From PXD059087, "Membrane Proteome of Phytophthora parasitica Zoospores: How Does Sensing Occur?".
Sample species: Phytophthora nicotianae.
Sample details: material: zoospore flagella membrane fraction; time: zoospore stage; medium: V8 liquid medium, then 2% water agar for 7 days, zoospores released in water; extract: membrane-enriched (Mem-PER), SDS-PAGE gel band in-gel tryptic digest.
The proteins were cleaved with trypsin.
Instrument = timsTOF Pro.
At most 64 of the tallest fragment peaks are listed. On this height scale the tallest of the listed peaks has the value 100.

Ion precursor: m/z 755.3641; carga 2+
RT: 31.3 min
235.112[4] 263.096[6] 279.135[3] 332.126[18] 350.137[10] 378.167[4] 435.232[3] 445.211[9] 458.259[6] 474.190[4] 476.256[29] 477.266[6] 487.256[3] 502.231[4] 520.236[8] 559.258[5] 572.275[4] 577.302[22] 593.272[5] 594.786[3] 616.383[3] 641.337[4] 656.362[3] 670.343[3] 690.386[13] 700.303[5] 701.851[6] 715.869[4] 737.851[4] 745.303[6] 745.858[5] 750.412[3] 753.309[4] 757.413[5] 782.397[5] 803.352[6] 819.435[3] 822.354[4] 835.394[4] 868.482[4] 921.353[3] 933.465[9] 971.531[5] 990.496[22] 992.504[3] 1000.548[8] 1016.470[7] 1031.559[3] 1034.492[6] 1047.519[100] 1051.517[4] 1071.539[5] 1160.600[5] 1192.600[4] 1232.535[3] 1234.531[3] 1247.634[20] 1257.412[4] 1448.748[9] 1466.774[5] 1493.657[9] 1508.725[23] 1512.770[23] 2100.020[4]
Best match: DFSIGGNELTPTMK [0.99]
PTMs: none
Chemical formula: C65H104N16O23S
Calculated monoisotopic mass: 1508.7181 Da
Error: -2.9 ppm
Intensity explained: 54%
Bonds covered: 9 of 13
Peak annotations: a2 235.112 | b3-H2O 332.126 | b3 350.137 | b4-H2O 445.211 | y4 476.256 | b5-H2O 502.231 | b5 520.236 | b6-H2O 559.258 | y5 577.302 | y6 690.386 | y7 819.435 | y8 933.465 | y9 990.496 | b10-H2O 1016.470 | b10 1034.492 | y10 1047.519 | y11 1160.600 | y12 1247.634